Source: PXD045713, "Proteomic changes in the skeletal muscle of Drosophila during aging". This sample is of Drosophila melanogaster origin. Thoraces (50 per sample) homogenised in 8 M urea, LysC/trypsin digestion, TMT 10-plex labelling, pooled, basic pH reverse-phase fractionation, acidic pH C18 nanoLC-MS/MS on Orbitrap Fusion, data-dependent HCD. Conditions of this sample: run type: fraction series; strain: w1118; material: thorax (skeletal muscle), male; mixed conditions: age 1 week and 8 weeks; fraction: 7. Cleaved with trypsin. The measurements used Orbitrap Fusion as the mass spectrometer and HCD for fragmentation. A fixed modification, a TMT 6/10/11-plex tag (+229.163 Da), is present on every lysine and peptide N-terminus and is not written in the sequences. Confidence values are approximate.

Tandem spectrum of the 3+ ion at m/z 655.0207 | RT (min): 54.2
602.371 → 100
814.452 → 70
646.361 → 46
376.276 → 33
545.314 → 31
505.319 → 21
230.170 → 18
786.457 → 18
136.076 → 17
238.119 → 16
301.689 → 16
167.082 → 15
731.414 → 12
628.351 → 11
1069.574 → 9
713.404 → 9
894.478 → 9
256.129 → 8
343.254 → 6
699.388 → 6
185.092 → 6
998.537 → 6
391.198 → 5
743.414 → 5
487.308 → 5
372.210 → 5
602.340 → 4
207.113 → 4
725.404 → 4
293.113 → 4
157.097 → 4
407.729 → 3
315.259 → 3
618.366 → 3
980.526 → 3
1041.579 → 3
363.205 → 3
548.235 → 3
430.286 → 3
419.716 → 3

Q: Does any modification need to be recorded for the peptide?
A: No, none.

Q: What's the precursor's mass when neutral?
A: The calculation (m/z − 1.00728) × 3 returns 1962.040 Da.

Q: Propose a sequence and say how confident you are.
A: ISDTPAPSAYEPEK (near certain)

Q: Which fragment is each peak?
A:
imm. Y: 136.076
int(PS-28): 157.097
int(PS-18): 167.082
int(PS): 185.092
tag ion: 230.170
int(APS-18): 238.119
int(APS): 256.129
int(YE): 293.113
y3^2: 301.689
a1: 315.259
b1: 343.254
y1: 376.276
b2: 430.286
y2-18: 487.308
y2: 505.319
b3: 545.314
int(PSAYE): 548.235
y3: 602.371
a4: 618.366
b4-18: 628.351
b4: 646.361
y4-18: 713.404
b5-18: 725.404
y4: 731.414
b5: 743.414
a6: 786.457
b6: 814.452
y5: 894.478
b8-18: 980.526
b8: 998.537
a9: 1041.579
b9: 1069.574

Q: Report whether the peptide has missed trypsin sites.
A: Missed sites: 0.

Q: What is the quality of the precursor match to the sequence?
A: The calculated m/z comes out at 655.0190, for an error of +2.6 ppm.